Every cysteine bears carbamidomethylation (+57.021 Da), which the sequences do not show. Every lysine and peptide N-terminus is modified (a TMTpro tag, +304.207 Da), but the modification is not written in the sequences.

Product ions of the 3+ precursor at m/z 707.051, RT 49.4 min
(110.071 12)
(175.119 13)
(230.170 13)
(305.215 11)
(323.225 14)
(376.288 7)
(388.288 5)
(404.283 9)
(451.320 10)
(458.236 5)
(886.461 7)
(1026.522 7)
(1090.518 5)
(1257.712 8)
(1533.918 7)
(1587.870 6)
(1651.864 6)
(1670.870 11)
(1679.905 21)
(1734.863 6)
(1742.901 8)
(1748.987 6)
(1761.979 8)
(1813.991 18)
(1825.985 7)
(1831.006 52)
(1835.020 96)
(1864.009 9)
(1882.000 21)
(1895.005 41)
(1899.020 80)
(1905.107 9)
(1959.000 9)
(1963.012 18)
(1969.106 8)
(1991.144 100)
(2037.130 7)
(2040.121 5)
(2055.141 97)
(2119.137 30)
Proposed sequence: VKEGM[+15.9949]SIVEAM[+15.9949]ER
Reliability: weak, 60%
Other possibilities: another sequence or form - weak, 40%
Neutral mass: 2118.131 Da
Peak identities: 175.119 y1 | 404.283 b1 | 458.236 y4-CH4SO | 886.461 y8-CH4SO | 1090.518 y10-CH4SO | 1651.864 y12-CH4SO | 1533.918 b9-CH4SO | 376.288 a1 | 2119.137 precursor | 305.215 whole tag

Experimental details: The origin of the sample is Rattus norvegicus. Sample conditions: material: hippocampus; time: young adult (8 weeks old at start); tmt mix: ethanol gavage and water gavage rats; fraction: 3. Digest: trypsin. The instrument in this experiment was Q Exactive HF.